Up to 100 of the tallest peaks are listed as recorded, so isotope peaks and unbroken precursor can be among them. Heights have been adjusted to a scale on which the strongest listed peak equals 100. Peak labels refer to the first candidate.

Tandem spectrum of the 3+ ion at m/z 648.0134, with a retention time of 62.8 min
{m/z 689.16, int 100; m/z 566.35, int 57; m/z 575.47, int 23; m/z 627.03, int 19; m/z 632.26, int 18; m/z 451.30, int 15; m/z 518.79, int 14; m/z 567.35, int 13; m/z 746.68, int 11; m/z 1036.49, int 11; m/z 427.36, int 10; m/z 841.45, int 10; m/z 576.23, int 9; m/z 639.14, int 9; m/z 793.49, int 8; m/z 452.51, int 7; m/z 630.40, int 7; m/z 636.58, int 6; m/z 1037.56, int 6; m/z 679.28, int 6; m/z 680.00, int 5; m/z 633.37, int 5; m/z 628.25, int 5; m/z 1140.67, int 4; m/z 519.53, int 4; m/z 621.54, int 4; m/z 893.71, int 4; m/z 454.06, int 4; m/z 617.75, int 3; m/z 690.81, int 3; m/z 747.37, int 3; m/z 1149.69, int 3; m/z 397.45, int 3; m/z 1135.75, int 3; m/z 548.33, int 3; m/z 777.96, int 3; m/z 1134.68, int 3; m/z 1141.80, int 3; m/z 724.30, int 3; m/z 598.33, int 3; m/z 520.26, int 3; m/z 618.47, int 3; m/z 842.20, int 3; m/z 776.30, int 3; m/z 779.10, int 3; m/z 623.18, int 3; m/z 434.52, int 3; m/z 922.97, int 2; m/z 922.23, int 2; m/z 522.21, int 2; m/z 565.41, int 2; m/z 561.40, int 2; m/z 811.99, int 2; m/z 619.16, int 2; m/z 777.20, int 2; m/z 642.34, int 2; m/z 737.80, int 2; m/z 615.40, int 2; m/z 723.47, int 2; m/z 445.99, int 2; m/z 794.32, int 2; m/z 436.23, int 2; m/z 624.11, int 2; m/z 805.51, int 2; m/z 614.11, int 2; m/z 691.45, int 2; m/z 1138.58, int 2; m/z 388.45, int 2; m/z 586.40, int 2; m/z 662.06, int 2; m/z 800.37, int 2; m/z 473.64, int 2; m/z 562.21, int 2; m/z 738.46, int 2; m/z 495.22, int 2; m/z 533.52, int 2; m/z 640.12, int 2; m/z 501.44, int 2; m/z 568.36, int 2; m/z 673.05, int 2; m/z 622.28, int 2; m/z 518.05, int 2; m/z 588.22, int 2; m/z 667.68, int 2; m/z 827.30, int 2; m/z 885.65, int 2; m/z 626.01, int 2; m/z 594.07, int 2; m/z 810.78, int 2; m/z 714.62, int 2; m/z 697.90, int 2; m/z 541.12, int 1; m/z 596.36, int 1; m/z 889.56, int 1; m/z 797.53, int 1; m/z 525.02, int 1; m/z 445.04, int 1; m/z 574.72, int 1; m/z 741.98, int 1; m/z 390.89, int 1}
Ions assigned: 451.30 (y1), 566.35 (y2), 793.49 (y4), 1036.49 (b7), 1149.69 (b8), 575.47 (b8++), 632.26 (b9++), 689.16 (b10++), 548.33 (y2-H2O), 518.79 (b7++ or y6++), 746.68 (b11++ or y11-NH3++), 567.35 (y2 13C), 794.32 (y4 13C), 1037.56 (b7 13C)
Match: (tmtpro)-EGASEEEINLS(fo)K(tmtpro)
Match confidence: fairly confident, 90%
Modifications: a TMTpro tag on the N-terminus, formylation on S11 and a TMTpro tag on K12
Monoisotopic mass: 1941.0188 Da
Error: -0.2 ppm
Matched intensity: 52%
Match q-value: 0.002
Measured neutral mass: 1941.018 Da
Residues the ladder does not order: E1-E7

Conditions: Sample source (organism): Mus musculus. enzyme=trypsin. Which instrument and fragmentation? Orbitrap Eclipse and CID. Fragment m/z values are accurate only to about 0.5.